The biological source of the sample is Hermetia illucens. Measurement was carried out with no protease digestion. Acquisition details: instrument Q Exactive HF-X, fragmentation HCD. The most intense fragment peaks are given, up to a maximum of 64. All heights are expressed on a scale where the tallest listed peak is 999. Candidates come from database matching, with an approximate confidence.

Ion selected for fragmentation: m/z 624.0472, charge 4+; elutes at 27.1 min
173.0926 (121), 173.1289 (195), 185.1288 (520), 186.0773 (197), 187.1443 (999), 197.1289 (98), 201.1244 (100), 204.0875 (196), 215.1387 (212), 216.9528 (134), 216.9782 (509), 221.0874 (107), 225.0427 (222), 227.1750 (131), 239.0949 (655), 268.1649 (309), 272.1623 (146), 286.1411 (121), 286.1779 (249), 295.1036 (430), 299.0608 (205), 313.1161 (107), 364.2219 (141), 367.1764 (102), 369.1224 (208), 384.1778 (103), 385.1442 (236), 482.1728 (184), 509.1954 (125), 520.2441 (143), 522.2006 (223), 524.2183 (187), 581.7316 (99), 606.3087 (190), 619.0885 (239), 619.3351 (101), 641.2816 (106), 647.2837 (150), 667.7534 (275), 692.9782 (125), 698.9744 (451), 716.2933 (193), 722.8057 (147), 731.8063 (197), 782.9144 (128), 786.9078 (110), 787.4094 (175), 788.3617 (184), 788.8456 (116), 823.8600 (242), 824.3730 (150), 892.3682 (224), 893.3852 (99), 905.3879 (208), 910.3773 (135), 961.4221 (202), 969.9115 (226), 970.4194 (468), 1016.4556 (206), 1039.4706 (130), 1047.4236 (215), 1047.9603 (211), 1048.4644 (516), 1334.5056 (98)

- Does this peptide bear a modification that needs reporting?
  No modifications to list.

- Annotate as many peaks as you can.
  385.1442 is y4, 522.2006 is y5, 716.2933 is y7, 910.3773 is y9, 1047.4236 is y10, 524.2183 is y10 2+, 581.7316 is y11 2+, 1334.5056 is y13, 667.7534 is y13 2+, 731.8063 is y14 2+, 823.8600 is y16 2+, 905.3879 is y17 2+, 969.9115 is y18 2+, 1047.9603 is y20 2+, 698.9744 is y20 3+, 185.1288 is b2, 286.1779 is b3, 892.3682 is y9-H2O, 722.8057 is y14-H2O 2+, 268.1649 is b3-H2O, 272.1623 is int TIG, 286.1411 is int GVE, 970.4194 is y18 2+ isotope, 1048.4644 is y20 2+ isotope

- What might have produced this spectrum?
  {"LATIGVEYALKGDDHGHGHHGGDH": 0.99}